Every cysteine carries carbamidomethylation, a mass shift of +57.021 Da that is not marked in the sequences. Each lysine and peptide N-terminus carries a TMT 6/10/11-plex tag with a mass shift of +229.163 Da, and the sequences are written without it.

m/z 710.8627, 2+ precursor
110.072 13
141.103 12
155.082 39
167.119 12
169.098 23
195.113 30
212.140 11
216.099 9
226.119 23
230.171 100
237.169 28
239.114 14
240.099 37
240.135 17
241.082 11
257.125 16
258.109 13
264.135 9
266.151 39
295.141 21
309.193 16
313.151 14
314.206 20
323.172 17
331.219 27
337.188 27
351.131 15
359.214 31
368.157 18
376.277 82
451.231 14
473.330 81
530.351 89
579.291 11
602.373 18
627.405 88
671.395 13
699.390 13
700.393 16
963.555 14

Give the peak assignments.
230.171  tag ion
376.277  y1
473.330  y2
359.214  b1
331.219  a1
602.373  y3

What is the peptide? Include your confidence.
- ENGECEPK [confident, 99%]

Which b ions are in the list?
b1.